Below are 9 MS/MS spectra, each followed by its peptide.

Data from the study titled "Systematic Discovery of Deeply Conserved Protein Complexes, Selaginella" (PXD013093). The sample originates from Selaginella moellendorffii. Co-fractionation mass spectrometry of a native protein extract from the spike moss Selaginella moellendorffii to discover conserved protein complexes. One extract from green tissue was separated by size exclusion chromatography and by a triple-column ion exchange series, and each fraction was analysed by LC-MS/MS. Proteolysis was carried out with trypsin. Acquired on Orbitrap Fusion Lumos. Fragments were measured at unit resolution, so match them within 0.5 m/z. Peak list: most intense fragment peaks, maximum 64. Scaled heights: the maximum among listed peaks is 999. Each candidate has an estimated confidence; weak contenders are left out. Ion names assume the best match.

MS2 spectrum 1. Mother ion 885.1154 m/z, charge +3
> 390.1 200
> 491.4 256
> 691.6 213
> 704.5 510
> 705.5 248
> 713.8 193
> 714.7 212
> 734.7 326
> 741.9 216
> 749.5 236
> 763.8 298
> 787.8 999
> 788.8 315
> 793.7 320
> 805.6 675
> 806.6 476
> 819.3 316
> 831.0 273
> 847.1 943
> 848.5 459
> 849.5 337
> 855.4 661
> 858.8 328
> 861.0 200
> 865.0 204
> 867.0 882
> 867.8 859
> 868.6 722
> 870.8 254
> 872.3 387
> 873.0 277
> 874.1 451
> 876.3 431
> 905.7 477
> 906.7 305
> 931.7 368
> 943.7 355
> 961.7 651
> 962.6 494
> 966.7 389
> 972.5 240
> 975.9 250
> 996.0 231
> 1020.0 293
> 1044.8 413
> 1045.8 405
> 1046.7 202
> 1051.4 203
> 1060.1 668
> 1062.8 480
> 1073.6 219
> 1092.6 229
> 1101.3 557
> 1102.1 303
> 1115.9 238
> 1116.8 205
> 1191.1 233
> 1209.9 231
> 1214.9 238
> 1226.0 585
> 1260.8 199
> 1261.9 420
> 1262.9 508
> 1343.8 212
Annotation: 704.5 (y6), 805.6 (y7), 961.7 (y9), 1062.8 (y10), 1209.9 (y11), 931.7 (b9), 1044.8 (b10), 1115.9 (b11), 1214.9 (b12), 1343.8 (b13), 847.1 (b16^2), 975.9 (b19^2), 1226.0 (b23^2), 787.8 (b15-H2O^2), 966.7 (b19-H2O^2), 705.5 (y6 iso1), 962.6 (y9 iso1), 1116.8 (b11 iso1)
Suggested sequence: WAM(+15.99)LATLGAIAVETFTGVTWQDAGK, 90%
Precursor mass error: -0.5 ppm
Neutral mass: 2652.324 Da

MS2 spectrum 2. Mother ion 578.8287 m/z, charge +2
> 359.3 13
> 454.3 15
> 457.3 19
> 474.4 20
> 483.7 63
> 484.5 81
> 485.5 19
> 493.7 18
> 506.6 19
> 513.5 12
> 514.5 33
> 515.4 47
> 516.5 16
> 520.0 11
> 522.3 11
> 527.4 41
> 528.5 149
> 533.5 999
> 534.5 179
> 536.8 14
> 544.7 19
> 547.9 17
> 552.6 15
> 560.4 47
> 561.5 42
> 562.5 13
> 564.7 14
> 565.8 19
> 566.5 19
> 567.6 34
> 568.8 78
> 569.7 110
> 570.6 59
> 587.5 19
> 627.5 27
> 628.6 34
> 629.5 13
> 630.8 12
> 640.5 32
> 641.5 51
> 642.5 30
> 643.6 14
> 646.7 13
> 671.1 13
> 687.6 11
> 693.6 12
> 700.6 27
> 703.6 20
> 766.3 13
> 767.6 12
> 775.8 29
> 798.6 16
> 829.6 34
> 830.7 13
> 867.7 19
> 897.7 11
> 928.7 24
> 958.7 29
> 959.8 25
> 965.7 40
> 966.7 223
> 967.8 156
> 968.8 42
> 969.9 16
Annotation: 474.4 (y4), 700.6 (y6), 829.6 (y7), 958.7 (y8), 528.5 (y9^2), 830.7 (y7 iso1)
Suggested sequence: TPEELLDVLK, 90%
Precursor mass error: +3.6 ppm
Neutral mass: 1155.643 Da

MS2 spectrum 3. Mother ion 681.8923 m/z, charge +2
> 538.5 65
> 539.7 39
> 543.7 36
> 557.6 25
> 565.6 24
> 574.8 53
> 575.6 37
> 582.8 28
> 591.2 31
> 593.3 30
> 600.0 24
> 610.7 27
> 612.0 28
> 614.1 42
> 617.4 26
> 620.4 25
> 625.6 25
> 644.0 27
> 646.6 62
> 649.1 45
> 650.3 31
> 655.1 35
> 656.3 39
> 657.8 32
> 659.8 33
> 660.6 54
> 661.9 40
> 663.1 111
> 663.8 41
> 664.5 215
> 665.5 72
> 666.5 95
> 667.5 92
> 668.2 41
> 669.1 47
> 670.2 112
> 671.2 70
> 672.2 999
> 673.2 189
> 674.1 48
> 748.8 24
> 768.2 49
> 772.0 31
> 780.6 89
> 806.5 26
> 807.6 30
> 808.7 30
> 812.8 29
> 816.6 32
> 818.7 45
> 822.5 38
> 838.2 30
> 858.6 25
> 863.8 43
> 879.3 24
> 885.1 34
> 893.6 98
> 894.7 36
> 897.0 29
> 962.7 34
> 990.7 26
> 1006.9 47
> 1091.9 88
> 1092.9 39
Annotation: 538.5 (y4), 667.5 (y5), 780.6 (y6), 893.6 (y7), 962.7 (b9), 1091.9 (b10), 565.6 (b6-H2O), 894.7 (y7 iso1), 1092.9 (b10 iso1)
Suggested sequence: TLAALLLEHEPR, 99%
Precursor mass error: +2.5 ppm
Neutral mass: 1361.770 Da

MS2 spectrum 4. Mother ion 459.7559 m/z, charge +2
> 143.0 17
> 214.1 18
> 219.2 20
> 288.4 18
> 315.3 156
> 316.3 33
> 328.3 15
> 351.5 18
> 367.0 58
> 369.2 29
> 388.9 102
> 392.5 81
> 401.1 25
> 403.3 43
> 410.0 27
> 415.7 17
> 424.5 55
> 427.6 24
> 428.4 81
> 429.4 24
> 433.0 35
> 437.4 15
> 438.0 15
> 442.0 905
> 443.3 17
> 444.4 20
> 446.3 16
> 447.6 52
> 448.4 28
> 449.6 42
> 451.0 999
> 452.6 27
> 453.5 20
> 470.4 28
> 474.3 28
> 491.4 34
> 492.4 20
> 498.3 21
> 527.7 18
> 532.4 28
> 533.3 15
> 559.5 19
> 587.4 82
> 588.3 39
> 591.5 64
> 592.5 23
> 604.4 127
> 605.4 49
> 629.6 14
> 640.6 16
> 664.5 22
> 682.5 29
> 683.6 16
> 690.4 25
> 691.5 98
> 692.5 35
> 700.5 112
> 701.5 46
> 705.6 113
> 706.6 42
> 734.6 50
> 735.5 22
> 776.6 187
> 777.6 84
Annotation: 315.3 (y3), 428.4 (y4), 591.5 (y5), 705.6 (y6), 776.6 (y7), 388.9 (y7^2), 491.4 (b5), 604.4 (b6), 701.5 (b7), 474.3 (b5-NH3), 587.4 (b6-NH3), 451.0 (precursor-H2O^2), 429.4 (y4 iso1), 588.3 (b6-NH3 iso1), 592.5 (y5 iso1), 605.4 (b6 iso1), 706.6 (y6 iso1), 777.6 (y7 iso1)
Suggested sequence: AAANYIPAK, 99%
Precursor mass error: +0.2 ppm
Source protein: ER membrane protein complex subunit 3 (SELMODRAFT_179181, D8SEY5)
Neutral mass: 917.497 Da

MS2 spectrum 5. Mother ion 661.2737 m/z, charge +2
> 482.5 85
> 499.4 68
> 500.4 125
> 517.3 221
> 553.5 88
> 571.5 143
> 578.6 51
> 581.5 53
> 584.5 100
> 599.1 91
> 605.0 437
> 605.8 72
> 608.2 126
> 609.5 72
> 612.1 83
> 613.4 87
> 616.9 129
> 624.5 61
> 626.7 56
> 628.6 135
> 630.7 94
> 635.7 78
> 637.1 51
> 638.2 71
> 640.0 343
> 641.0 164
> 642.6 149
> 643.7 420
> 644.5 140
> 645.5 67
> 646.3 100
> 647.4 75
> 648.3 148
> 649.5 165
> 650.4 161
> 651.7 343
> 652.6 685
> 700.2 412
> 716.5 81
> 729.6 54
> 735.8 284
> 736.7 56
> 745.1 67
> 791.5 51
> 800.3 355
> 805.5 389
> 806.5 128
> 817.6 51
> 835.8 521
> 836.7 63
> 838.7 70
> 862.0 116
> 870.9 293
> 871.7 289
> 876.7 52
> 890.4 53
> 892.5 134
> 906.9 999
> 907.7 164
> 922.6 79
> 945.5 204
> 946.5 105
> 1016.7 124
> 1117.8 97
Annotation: 805.5 (y8), 892.5 (y9), 517.3 (b5), 729.6 (b7), 945.5 (b9), 1016.7 (b10), 499.4 (b5-H2O), 500.4 (b5-NH3), 652.6 (precursor-H2O^2), 806.5 (y8 iso1), 946.5 (b9 iso1)
Suggested sequence: VQDSSPDSEATDA, 90%
Precursor mass error: +0.8 ppm
Source protein: Nramp family protein (SmNramp1, D8S1L2)
Neutral mass: 1320.533 Da

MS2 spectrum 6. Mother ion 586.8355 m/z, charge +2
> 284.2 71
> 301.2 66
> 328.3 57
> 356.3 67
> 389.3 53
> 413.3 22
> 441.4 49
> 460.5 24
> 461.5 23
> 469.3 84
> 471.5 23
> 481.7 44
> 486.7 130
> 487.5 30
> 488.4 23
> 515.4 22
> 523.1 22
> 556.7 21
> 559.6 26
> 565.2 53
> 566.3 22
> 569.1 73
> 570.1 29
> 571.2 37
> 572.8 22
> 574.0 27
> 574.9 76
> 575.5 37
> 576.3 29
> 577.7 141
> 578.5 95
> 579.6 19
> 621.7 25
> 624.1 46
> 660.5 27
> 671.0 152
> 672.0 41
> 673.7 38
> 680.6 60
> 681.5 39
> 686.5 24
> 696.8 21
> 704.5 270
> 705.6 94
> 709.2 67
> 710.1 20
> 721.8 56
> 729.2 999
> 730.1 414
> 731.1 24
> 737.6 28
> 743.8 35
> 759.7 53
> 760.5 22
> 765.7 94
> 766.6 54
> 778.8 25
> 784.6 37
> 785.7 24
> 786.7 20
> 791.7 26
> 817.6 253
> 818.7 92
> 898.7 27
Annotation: 389.3 (y3), 488.4 (y4), 704.5 (y6), 817.6 (y7), 356.3 (b5), 469.3 (b6), 784.6 (b9), 686.5 (y6-H2O), 328.3 (a5), 705.6 (y6 iso1), 785.7 (b9 iso1), 818.7 (y7 iso1)
Suggested sequence: AGGGLIDTVTLR, 90%
Precursor mass error: +0.3 ppm
Neutral mass: 1171.656 Da

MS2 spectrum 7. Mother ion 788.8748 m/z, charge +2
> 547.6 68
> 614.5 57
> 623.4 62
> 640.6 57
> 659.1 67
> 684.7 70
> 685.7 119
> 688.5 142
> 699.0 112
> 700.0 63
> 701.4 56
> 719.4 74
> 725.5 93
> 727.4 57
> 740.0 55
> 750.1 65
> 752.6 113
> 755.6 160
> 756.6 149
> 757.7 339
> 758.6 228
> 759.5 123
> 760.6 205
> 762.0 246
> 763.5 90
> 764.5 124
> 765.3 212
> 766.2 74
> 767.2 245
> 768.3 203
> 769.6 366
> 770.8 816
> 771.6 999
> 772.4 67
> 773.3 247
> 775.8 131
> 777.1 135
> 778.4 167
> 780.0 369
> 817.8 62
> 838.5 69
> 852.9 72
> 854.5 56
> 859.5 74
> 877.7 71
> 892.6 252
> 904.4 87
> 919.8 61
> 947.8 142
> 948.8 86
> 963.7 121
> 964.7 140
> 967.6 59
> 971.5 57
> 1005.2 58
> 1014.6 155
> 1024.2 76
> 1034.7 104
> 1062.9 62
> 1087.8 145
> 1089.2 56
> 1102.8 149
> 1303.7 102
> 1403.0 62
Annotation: 688.5 (y6), 892.6 (y8), 963.7 (y9), 1034.7 (y10), 614.5 (b6), 1102.8 (b11), 1303.7 (b13), 1087.8 (y11-H2O), 725.5 (b8-NH3), 780.0 (precursor-H2O^2)
Suggested sequence: VDQEAAAGM(+15.99)NVSNVR, 90%
Precursor mass error: +2.5 ppm
Neutral mass: 1575.735 Da

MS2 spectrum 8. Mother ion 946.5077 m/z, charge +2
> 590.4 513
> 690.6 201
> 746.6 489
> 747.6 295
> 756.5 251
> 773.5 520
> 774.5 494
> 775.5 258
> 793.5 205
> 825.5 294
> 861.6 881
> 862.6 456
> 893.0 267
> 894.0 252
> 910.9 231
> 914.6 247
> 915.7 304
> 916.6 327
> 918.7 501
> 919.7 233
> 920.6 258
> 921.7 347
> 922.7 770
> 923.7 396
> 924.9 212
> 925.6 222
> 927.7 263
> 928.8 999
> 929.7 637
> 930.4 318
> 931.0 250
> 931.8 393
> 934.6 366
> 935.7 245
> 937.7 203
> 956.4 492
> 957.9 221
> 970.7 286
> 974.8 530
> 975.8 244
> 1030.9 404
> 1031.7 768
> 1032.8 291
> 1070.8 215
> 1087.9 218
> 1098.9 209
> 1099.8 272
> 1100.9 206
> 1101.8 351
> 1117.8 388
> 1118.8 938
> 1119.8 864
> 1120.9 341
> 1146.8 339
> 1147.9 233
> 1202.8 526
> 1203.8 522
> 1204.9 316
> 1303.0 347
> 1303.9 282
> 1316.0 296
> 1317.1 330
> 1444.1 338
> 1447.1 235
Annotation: 590.4 (y5), 746.6 (y7), 861.6 (y8), 974.8 (y9), 1087.9 (y10), 1202.8 (y11), 1316.0 (y12), 1444.1 (y13), 690.6 (b6), 918.7 (b8), 1031.7 (b9), 1146.8 (b10), 1303.0 (b12), 1070.8 (y10-NH3), 937.7 (precursor-H2O^2), 747.6 (y7 iso1), 862.6 (y8 iso1), 919.7 (b8 iso1), 975.8 (y9 iso1), 1032.8 (b9 iso1), 1147.9 (b10 iso1), 1303.9 (b12 iso1)
Suggested sequence: VSYVQLDLLDGVDVQTK, 99%
Precursor mass error: +3.7 ppm
Neutral mass: 1891.001 Da

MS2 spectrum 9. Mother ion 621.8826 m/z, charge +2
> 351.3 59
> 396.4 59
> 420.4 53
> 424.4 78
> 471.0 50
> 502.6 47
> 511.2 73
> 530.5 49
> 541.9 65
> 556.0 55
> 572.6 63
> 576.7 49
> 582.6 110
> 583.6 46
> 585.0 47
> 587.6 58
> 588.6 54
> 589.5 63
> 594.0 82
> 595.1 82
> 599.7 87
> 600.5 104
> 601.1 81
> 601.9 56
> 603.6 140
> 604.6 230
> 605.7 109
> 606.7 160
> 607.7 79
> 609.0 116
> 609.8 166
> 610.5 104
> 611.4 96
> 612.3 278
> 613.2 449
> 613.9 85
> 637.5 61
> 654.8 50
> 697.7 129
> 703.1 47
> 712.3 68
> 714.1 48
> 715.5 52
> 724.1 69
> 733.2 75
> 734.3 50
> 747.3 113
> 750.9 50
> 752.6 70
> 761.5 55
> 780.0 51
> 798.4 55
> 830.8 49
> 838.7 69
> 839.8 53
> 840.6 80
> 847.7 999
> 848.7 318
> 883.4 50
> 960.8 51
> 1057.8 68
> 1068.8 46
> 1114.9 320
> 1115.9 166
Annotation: 637.5 (y5), 847.7 (y7), 960.8 (y8), 1057.8 (y9), 1114.9 (y10), 396.4 (b4), 606.7 (b6), 1068.8 (b10), 589.5 (b6-NH3), 613.2 (precursor-H2O^2), 607.7 (b6 iso1), 848.7 (y7 iso1), 1115.9 (y10 iso1)
Suggested sequence: KGPIPLSVYLR, 99%
Precursor mass error: +0.8 ppm
Source protein: Uncharacterized protein (SELMODRAFT_170832, D8RES0)
Neutral mass: 1241.751 Da